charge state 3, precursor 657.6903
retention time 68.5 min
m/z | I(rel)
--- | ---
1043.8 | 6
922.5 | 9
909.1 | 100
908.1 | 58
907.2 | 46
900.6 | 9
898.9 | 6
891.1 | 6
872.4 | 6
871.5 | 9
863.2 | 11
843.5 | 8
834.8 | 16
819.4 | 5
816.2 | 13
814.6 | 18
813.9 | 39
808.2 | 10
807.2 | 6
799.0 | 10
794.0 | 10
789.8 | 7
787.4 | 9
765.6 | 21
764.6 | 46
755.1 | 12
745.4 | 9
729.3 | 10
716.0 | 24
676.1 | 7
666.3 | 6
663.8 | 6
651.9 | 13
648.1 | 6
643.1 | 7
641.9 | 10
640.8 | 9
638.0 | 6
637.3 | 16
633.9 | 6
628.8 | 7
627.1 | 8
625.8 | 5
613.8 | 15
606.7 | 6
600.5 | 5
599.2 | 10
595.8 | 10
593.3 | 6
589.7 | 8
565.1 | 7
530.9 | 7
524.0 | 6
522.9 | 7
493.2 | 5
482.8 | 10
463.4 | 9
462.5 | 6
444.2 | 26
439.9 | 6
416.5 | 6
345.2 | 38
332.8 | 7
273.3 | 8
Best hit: [TMT6plex]-DVPGFAIGGLSGGESK[TMT6plex] and a sodium ion in place of a proton (+21.982 Da), position not fixed by the fragments
Probability correct: 90%
Labelled peaks:
* 345.2 = b1
* 444.2 = b2
* 463.4 = y2
* 493.2 = y8++
* 613.8 = y11++
* 641.9 = b12-H2O++
* 651.9 = p-H2O+++
* 716.0 = y13++
* 745.4 = b5
* 764.6 = y14++
* 813.9 = y15++
* 816.2 = b6

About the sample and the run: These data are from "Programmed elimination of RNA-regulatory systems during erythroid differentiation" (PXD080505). The study covers Homo sapiens and Mus musculus. Sorted reticulocytes lysed in urea, reduced/alkylated, chloroform-methanol precipitated, Trypsin/LysC digested, TMT labeled, pooled, basic pH reversed-phase fractionated (12 fractions), nanoLC on Accucore C18, Orbitrap Lumos/Ascend with FAIMS in SPS-MS3 mode. Sample conditions: material: sorted blood reticulocytes; method: TMT multiplexed, SPS-MS3 with FAIMS; fraction: BPRP fraction 08. The enzyme used for digestion was trypsin. Fragmentation by CID. Fragment masses are of low resolution, good to about 0.5 m/z.